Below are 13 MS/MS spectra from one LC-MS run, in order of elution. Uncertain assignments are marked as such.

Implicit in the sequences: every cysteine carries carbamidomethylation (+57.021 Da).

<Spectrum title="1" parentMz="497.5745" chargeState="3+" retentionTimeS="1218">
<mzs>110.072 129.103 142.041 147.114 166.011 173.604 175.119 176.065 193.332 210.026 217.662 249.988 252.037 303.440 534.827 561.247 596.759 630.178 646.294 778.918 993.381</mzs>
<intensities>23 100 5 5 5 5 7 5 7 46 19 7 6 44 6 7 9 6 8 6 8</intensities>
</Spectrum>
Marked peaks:
- y10++, 596.76
- y8, 993.38
- y11++, 646.29
- y1, 175.12
Best candidate: AKVAKEDDDEQSR
Est. probability: 90%
Lower-ranked matches: none close
Calculated mass: 1489.7009 Da
Share of listed intensity explained: 10%
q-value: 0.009
Source protein: M-phase phosphoprotein 6 (Dvir\GJ16137, B4MDN7)
Position in protein: 24-36
Organism: Drosophila virilis

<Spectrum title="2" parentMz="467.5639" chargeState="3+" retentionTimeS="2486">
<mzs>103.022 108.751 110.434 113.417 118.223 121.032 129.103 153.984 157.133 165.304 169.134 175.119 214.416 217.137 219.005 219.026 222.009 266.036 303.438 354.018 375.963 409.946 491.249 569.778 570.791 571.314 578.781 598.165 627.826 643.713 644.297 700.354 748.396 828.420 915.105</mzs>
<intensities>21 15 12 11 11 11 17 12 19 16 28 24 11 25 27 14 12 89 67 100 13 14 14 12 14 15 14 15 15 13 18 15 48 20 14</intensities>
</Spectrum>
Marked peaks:
- a2, 217.14
- y1, 175.12
- y6, 828.42
- y10++, 644.30
- y4, 571.31
- y5, 700.35
- y9++, 578.78
- y9-H2O++, 569.78
Best candidate: IMEQAQEHMKR
Est. probability: 95%
Lower-ranked matches: none close
Calculated mass: 1399.6700 Da
Share of listed intensity explained: 18%
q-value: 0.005
Source protein: RRM domain-containing protein (Dvir\GJ21111, B4LMM0)
Position in protein: 587-597
Organism: Drosophila virilis

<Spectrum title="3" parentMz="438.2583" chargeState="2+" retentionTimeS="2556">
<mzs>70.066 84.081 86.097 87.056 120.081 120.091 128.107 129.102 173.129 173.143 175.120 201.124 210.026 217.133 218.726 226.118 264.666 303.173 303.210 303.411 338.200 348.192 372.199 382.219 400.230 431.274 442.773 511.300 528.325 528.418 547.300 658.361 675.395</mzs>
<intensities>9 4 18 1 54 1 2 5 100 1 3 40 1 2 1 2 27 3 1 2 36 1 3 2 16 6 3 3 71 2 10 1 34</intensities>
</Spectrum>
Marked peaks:
- a2, 173.13
- y4, 528.33
- immonium F, 120.08
- b2, 201.12
- y5++, 338.20
- y5, 675.40
- y4++, 264.67
- immonium L/I, 86.10
- immonium P, 70.07
- y3, 431.27
- y1-H2O, 129.10
- immonium K-NH3, 84.08
- y4-NH3, 511.30
- internal PQR, 382.22
- internal PQ, 226.12
- y2, 303.21
- y5-NH3, 658.36
- b3, 348.19
Best candidate: SIFPQRK
Est. probability: 70%
Lower-ranked matches: none close

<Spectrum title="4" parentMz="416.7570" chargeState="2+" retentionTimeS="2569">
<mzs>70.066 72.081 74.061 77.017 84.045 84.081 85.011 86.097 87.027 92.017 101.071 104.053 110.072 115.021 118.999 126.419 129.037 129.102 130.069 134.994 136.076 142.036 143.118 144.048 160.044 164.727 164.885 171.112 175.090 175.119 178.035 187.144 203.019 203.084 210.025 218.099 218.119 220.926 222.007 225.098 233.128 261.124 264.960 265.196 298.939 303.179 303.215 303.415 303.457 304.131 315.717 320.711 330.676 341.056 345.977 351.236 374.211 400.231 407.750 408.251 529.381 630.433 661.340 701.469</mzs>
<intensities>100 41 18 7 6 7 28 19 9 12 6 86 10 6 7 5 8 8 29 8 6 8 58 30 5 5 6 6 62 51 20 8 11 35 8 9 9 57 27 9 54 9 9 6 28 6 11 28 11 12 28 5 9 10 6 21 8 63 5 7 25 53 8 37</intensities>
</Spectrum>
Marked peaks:
- immonium M, 104.05
- a2, 175.09
- y5, 630.43
- y1, 175.12
- y6, 701.47
- b2, 203.08
- y5++, 315.72
- y4, 529.38
- y6++, 351.24
- immonium L/I, 86.10
- immonium T, 74.06
- b3, 304.13
- y2, 303.22
- precursor-NH3++, 408.25
- immonium K-NH3, 84.08
- y4++, 265.20
- precursor-H2O++, 407.75
Best candidate: MATILKR
Est. probability: 60%
Lower-ranked matches: none close

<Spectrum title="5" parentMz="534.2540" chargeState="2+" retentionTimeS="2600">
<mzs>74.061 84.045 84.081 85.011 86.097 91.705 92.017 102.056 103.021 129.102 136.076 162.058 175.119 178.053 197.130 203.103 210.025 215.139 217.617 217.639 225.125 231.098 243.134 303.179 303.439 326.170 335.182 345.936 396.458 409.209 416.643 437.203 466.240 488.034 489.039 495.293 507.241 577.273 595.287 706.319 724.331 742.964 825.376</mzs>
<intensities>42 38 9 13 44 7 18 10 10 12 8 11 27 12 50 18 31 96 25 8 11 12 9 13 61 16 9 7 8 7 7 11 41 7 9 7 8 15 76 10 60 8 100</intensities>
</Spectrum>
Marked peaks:
- y6, 825.38
- a2, 215.14
- y4, 595.29
- y5, 724.33
- immonium L/I, 86.10
- immonium T, 74.06
- y3, 466.24
- immonium E-H2O, 84.05
- y1, 175.12
- internal TE-CO, 203.10
- b3-H2O, 326.17
- y4-H2O, 577.27
- y2, 303.18
- internal TE, 231.10
- b2-H2O, 225.13
- a1, 102.06
- y5-H2O, 706.32
- b2, 243.13
- immonium Y, 136.08
Best candidate: ELTEEYQR
Est. probability: 99%
Lower-ranked matches: none close
Calculated mass: 1066.4931 Da
Share of listed intensity explained: 64%
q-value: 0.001
Source protein: Putative rRNA methyltransferase (Dvir\GJ15847, B4MA57)
Position in protein: 695-702
Organism: Drosophila virilis

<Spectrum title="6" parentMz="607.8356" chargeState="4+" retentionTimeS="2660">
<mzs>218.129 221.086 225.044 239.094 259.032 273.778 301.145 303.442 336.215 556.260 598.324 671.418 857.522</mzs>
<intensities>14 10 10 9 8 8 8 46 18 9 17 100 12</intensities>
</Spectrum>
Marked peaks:
- y6, 671.42
- y6++, 336.22
- b12++, 598.32
- y8, 857.52
Best candidate: ARAKPVEASSPTSTSTSVPAVTKR
Est. probability: 60%
Lower-ranked matches: none close

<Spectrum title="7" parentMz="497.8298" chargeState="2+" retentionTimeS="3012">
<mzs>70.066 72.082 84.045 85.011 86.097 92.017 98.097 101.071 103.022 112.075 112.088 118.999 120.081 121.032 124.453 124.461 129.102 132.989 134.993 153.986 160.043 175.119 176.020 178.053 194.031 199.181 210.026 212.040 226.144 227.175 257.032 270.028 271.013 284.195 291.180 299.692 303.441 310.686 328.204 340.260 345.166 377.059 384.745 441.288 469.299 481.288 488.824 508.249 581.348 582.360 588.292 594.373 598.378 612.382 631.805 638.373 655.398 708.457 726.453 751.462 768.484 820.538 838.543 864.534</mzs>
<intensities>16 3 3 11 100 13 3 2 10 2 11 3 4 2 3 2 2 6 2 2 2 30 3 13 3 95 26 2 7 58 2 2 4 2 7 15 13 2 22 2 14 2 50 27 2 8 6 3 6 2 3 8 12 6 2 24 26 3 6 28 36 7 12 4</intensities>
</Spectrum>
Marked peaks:
- immonium L/I, 86.10
- a2, 199.18
- b2, 227.18
- y7++, 384.75
- y7, 768.48
- y1, 175.12
- y7-NH3, 751.46
- y8++, 441.29
- y6, 655.40
- y6-NH3, 638.37
- y6++, 328.20
- immonium P, 70.07
- y5++, 299.69
- y5, 598.38
- immonium R-NH3, 112.09
- y5-NH3++, 291.18
- b8, 820.54
- y5-NH3, 581.35
- precursor-H2O++, 488.82
- y8-NH3, 864.53
- internal ILG, 284.20
- b3, 340.26
Best candidate: IILGPGLRR
Est. probability: 75%
Lower-ranked matches: none close

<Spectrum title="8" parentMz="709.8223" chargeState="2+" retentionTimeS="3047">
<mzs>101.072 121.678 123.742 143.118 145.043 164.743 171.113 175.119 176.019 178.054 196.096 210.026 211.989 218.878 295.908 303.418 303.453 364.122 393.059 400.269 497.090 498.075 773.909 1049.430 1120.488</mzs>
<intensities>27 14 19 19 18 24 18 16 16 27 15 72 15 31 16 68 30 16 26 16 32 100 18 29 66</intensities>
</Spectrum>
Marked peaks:
- y9, 1120.49
- y8, 1049.43
- immonium Q, 101.07
- a2, 143.12
- b2, 171.11
- y1, 175.12
Best candidate: AVQASQYMSYDR
Est. probability: 80%
Lower-ranked matches: none close

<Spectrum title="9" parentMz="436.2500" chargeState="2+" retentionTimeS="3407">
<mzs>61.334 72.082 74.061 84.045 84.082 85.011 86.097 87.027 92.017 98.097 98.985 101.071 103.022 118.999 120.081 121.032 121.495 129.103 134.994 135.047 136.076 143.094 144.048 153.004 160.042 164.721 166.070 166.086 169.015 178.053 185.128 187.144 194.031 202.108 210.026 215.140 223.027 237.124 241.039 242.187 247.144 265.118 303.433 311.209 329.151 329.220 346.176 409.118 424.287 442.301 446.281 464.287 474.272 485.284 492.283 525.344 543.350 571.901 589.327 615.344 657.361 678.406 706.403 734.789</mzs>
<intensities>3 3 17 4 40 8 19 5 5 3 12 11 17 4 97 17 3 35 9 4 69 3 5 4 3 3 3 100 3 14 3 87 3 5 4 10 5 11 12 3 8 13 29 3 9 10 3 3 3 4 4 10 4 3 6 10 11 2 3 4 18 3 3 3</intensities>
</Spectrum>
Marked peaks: none
Best candidate: unassigned

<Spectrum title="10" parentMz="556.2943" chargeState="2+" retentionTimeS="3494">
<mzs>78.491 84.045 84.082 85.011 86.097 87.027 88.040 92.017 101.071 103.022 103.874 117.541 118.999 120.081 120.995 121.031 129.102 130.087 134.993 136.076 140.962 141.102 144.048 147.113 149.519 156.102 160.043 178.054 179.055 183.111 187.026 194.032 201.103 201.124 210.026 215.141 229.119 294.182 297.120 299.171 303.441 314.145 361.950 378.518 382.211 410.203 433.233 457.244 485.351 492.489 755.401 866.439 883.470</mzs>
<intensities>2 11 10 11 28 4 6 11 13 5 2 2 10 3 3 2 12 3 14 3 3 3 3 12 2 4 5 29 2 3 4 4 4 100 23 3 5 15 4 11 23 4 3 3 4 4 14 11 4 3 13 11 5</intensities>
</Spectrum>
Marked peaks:
- a2, 201.12
- immonium L/I, 86.10
- y2, 294.18
- immonium Q, 101.07
- y1-H2O, 129.10
- y1, 147.11
- internal ANL, 299.17
- y3, 457.24
- immonium Q-NH3, 84.05
- y7-NH3, 866.44
- immonium K-NH3, 84.08
- a1, 88.04
- y7, 883.47
- b2, 229.12
- internal QAN, 314.15
- b4-H2O, 410.20
- y1-NH3, 130.09
- immonium F, 120.08
- immonium Y, 136.08
Best candidate: DIQANLYFK
Est. probability: 85%
Lower-ranked matches: none close
Calculated mass: 1110.5710 Da
Share of listed intensity explained: 54%
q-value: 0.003
Source protein: Uncharacterized protein, isoform A (Dvir\GJ12793, B4LI40)
Position in protein: 95-103
Organism: Drosophila virilis

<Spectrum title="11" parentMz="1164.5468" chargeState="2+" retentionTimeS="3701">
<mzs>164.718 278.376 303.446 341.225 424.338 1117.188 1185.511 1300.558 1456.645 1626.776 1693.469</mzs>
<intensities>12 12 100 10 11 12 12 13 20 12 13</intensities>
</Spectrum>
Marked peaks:
- y14, 1456.65
- y12, 1300.56
- y11, 1185.51
- b3, 341.23
Best candidate: LVQTMEGLGVDMSGSENANFTK
Est. probability: 60%
Lower-ranked matches: none close

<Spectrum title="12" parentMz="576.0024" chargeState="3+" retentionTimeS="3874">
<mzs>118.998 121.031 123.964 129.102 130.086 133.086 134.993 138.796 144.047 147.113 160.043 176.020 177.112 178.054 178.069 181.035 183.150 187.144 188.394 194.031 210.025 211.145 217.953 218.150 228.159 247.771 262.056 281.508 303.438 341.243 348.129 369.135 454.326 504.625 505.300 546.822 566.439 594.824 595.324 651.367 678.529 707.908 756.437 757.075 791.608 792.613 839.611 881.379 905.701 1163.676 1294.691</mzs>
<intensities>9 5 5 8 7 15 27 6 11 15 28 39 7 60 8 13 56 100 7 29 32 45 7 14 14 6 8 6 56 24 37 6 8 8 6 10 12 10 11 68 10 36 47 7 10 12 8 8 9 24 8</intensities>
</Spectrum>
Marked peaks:
- a2, 187.14
- y12++, 651.37
- y14++, 756.44
- y13++, 707.91
- y1, 147.11
- y2, 218.15
- y11++ iso1, 595.32
- y11++, 594.82
- y1-H2O, 129.10
- y14+++, 504.63
- y1-NH3, 130.09
Best candidate: TIPLILEGRDVVAMAK
Est. probability: 90%
Lower-ranked matches: none close
Calculated mass: 1724.9859 Da
Share of listed intensity explained: 32%
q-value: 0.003
Source protein: RNA helicase (Dvir\GJ23450, B4LXH9)
Position in protein: 68-83
Organism: Drosophila virilis

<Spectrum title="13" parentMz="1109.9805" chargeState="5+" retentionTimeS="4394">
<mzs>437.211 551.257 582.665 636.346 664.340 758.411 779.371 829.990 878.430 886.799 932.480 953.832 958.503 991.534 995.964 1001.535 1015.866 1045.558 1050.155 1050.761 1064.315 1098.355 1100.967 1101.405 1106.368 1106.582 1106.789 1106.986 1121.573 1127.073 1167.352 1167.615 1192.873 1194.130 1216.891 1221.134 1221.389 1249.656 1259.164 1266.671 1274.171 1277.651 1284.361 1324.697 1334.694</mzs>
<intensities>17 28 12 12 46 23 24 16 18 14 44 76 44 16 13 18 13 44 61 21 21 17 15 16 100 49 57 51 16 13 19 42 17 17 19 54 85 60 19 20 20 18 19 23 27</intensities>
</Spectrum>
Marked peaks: none
Best candidate: not identified

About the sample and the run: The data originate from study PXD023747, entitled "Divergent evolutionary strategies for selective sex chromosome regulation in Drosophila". The sample comes from Drosophila virilis. The study asks how the dosage compensation complex selects X-chromosome binding sites in Drosophila virilis compared with D. melanogaster. FLAG-tagged virilis MSL2 was affinity-purified and its interacting proteins identified by label-free mass spectrometry against FLAG-only control pull-downs, with 4 biological replicates each. Conditions of this sample: treatment: FLAG-only control pull-down; extract: anti-FLAG affinity purification, on-bead tryptic digest. Proteins were digested with trypsin. Note that the data were acquired on Q Exactive HF with HCD fragmentation.